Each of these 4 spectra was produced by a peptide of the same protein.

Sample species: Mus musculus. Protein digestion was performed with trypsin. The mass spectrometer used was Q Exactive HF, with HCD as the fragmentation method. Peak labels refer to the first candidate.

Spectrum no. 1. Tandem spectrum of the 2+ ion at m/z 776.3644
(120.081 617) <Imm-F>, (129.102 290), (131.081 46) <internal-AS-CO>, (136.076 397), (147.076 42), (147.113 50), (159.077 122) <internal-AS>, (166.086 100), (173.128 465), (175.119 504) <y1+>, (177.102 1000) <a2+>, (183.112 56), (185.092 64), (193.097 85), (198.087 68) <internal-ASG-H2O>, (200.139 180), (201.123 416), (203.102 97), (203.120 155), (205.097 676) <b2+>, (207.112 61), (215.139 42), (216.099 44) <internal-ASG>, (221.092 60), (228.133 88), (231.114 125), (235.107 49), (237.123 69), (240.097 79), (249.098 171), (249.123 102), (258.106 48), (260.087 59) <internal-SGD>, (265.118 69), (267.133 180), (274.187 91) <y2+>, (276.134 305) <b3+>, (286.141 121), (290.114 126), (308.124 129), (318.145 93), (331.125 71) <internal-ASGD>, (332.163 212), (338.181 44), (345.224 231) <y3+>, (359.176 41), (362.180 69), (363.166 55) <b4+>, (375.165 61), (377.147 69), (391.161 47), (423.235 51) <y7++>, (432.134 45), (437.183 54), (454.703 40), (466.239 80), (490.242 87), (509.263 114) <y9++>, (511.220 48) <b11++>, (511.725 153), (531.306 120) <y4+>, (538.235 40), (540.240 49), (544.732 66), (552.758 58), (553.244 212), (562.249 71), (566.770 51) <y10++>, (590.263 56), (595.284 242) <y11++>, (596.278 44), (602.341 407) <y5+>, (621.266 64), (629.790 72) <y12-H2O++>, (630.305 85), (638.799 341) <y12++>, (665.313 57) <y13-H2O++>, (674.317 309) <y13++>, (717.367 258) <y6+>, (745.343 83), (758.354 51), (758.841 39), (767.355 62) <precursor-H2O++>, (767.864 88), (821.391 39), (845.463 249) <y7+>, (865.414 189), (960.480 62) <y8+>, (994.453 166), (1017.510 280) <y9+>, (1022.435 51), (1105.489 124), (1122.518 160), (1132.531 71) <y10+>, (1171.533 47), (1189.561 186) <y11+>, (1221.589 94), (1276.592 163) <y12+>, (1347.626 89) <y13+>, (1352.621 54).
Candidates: {"GFASGDGDKDAWAVR": "confident, 99%"}

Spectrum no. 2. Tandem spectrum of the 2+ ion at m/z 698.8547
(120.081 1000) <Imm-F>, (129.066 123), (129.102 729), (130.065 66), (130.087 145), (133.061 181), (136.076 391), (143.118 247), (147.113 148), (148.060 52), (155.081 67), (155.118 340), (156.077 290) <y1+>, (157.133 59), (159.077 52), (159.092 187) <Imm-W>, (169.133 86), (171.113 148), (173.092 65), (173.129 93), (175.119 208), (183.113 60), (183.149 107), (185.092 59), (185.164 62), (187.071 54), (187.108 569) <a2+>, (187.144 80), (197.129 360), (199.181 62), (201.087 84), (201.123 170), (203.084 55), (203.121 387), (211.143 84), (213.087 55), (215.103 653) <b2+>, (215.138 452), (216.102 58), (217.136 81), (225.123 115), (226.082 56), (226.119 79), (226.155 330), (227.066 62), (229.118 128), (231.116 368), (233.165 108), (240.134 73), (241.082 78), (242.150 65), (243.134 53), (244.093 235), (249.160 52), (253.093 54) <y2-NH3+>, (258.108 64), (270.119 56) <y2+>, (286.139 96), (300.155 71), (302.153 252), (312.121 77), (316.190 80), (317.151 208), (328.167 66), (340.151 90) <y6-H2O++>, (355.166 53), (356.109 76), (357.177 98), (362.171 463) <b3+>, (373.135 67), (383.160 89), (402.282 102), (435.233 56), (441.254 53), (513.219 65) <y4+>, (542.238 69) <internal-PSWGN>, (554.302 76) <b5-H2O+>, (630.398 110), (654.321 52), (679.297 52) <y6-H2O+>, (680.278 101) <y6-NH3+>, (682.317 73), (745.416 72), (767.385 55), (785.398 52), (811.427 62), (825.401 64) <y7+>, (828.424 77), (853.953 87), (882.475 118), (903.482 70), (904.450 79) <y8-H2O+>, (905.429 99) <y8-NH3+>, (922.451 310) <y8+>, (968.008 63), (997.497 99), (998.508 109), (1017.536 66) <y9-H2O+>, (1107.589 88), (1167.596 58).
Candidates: {"DVFLPKPSWGNH": "confident, 99%"}

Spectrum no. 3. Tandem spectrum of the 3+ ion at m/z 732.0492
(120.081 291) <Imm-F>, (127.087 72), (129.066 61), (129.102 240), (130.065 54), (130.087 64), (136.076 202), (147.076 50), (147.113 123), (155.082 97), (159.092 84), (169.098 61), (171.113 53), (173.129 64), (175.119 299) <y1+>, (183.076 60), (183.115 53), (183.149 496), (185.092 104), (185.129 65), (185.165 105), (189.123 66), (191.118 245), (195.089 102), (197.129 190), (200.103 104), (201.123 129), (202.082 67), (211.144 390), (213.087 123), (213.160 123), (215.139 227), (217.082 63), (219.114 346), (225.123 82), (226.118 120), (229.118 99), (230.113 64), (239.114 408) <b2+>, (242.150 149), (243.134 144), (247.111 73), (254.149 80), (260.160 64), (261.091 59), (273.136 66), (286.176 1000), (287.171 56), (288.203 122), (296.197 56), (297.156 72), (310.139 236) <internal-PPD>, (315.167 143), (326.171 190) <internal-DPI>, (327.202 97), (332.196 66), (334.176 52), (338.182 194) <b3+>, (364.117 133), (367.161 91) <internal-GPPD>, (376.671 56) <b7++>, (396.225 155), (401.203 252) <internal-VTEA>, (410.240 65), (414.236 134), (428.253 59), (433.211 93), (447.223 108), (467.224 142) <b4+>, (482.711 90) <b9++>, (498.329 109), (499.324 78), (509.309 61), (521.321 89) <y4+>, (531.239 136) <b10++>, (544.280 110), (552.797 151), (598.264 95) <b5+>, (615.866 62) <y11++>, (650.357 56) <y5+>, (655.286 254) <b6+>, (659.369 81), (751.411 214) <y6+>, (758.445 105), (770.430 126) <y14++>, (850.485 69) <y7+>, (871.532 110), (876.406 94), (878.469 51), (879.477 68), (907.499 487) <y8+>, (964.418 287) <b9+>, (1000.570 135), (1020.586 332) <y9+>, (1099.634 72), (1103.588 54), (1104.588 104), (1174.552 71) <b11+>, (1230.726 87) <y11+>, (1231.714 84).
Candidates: {"THVEMGPPDPILGVTEAFKR": "confident, 99%"}

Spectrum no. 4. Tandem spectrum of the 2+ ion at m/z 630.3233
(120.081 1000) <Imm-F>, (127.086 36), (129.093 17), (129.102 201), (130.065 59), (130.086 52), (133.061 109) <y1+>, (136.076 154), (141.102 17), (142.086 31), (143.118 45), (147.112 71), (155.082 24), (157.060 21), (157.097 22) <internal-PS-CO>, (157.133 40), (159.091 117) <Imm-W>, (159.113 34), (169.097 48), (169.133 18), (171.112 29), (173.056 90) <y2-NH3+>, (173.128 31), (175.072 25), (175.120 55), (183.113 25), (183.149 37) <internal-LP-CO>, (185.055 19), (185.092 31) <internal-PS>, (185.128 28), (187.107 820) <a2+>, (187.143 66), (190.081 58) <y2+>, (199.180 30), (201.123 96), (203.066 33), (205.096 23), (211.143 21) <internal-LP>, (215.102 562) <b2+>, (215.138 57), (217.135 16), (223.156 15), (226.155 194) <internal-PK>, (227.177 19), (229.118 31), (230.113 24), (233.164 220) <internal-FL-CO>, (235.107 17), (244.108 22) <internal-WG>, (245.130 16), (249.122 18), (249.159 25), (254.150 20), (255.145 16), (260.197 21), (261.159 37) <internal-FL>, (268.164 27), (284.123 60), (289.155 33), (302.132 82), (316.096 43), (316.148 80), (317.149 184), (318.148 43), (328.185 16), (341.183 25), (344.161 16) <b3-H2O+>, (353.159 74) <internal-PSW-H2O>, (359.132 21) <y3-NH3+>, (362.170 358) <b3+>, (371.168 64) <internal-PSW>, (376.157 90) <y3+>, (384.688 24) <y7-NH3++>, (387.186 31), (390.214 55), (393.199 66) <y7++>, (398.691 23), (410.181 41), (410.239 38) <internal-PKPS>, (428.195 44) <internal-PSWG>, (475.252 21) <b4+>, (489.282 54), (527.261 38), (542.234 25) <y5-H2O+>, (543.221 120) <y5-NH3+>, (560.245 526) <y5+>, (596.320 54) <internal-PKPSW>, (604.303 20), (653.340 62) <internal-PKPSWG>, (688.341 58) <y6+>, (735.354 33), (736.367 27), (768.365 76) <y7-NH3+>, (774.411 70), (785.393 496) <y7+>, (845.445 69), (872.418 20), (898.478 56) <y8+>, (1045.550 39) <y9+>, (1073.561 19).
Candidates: {"DVFLPKPSWGN": "confident, 99%"}

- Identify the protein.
  Aspartate aminotransferase, mitochondrial (Got2, P05202).

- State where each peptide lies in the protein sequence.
  THVEMGPPDPILGVTEAFKR (34-53), DVFLPKPSWGN (154-164), DVFLPKPSWGNH (154-165), GFASGDGDKDAWAVR (248-262).

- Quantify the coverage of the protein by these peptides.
  11% (47 of 430 residues).